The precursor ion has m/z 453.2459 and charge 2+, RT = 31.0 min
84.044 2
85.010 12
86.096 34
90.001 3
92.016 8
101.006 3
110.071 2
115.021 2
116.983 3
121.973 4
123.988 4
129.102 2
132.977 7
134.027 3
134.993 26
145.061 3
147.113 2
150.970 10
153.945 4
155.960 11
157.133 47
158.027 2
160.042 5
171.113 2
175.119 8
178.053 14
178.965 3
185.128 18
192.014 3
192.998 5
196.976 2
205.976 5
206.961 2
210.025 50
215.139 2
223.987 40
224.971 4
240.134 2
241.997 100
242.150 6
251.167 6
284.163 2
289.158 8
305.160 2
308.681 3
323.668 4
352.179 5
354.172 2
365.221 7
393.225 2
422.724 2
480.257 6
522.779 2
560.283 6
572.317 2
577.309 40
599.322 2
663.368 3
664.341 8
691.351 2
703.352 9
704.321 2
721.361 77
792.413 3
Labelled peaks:
| m/z | ion |
|---|---|
| 175.119 | y1 +R |
| 393.225 | y3 +AF |
| 480.257 | y4 +S |
| 577.309 | y5 +P |
| 289.158 | y5^2 |
| 664.341 | y6 +S |
| 721.361 | y7 +G |
| 185.128 | b2 +AL |
| 242.150 | b3 +G |
| 305.160 | y2-NH3 |
| 560.283 | y5-NH3 |
| 323.668 | y6-H2O^2 |
| 703.352 | y7-H2O |
| 352.179 | y7-H2O^2 |
| 157.133 | a2 |
| 145.061 | internal GS |
| 171.113 | internal LG |
| 86.096 | Imm-L/I |
Assignment: ALGSPSAFR
Certainty: firm
Molecular formula: C40H64N12O12
Bond coverage: 6 of 8
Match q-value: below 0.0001
Protein match: Hexose transporter 1 (GT1, Q8MUM2)
Residues: 510-518
Organism: Toxoplasma gondii
Residues the ladder does not order: A1-L2, A7-F8

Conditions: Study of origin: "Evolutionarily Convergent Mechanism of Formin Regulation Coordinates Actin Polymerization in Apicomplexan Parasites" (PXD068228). Species: Toxoplasma gondii ME49. Experimental condition: strain: ME49; extract: in-gel tryptic digest. The peptides come from proteins digested with trypsin. Instrument | Orbitrap Eclipse.